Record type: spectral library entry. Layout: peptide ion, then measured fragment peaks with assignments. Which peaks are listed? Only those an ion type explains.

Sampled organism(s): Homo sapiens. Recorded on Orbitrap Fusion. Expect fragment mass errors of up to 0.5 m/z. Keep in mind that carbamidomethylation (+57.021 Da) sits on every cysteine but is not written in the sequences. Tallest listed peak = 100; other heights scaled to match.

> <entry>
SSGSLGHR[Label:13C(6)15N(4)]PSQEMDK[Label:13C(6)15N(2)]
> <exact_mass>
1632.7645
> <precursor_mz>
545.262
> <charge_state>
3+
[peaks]
- [137.1, 78] <y1-H2O>
- [147.0, 68] <a2>
- [155.1, 40] <y1>
- [157.0, 23] <b2-H2O>
- [175.1, 39] <b2>
- [214.0, 22] <b3-H2O>
- [232.0, 12] <b3>
- [270.1, 27] <y2>
- [301.1, 10] <b4-H2O>
- [401.3, 38] <y3>
- [439.5, 12] <y11(3+)>
- [512.3, 14] <y4-H2O>
- [530.3, 22] <y4>
- [531.3, 10] <y4 13C>
- [573.4, 40] <y9(2+)>
- [601.8, 89] <y10(2+)>
- [658.4, 38] <y5 or y11(2+)>
- [730.4, 100] <y13(2+)>
- [774.0, 36] <y14(2+)>
- [842.3, 20] <y7>
Probability: 0.99